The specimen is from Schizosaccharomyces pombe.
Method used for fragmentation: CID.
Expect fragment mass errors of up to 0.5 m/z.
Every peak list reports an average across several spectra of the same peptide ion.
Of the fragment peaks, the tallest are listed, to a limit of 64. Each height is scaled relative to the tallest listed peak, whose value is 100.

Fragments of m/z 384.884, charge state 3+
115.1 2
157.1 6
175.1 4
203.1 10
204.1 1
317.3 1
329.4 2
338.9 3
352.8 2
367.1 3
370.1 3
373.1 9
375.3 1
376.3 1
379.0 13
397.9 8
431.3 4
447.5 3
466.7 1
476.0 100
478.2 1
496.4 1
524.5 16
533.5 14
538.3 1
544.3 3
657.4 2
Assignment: SDGVHILNLGK
Confidence: 99%
Modified residues: none; Calculated monoisotopic mass: 1151.6299 Da; Source protein: Small ribosomal subunit protein uS2A (rps001, Q9Y7L8); Species: Schizosaccharomyces pombe; Order not fixed by the main ion series: N8-K11
Ion assignments:
431.3	y(4)
544.3	y(5)
329.4	y(6)++
397.9	y(7)++
447.5	y(8)++
476.0	y(9)++
533.5	y(10)++
203.1	b(2)
524.5	y(10)-H2O++
352.8	b(7)-H2O++
175.1	a(2)
379.0	p-H2O+++